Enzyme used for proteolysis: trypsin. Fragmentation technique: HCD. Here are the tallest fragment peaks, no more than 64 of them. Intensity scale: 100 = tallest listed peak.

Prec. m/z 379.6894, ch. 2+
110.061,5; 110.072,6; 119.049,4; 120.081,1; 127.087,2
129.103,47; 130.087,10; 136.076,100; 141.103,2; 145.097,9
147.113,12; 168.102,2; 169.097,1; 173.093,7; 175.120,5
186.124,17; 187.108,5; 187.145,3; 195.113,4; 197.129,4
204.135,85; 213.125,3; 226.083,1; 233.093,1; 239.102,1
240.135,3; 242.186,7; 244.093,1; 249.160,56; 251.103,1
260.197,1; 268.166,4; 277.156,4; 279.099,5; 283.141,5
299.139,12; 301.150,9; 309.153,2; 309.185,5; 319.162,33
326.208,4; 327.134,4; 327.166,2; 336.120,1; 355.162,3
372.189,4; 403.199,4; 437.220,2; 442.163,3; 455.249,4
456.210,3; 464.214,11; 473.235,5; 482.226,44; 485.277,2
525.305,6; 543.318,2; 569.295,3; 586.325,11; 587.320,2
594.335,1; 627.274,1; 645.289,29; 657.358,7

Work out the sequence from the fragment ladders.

The precursor m/z of 379.6894 at charge 2+ translates to a neutral mass of 757.364 Da.

y ladder, starting at 19.018 for water plus a proton, read from the C-terminus:
y1 147.113: +128.095 = K
y2 204.135: +57.022 = G
y3 319.162: +115.027 = D
y4 482.226: +163.064 = Y
y5 645.289: +163.063 = Y
From the last y ion to the whole peptide (MH+): 113.08 = L/I

LYYDGK, calculated mass 757.365 Da, is the peptide that was matched. Telling L from I takes more than these masses.

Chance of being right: 99%
Interpreted peaks: 129.10: y1-H2O; 130.09: y1-NH3; 136.08: Imm-Y; 147.11: y1; 186.12: y2-H2O; 187.11: y2-NH3; 204.14: y2; 249.16: a2; 251.10: YD-CO internal; 277.16: b2; 279.10: YD internal; 299.14: YY-CO internal; 301.15: y3-H2O; 319.16: y3; 327.13: YY internal; 336.12: YDG internal; 442.16: YYD internal; 464.21: y4-H2O; 482.23: y4; 627.27: y5-H2O; 645.29: y5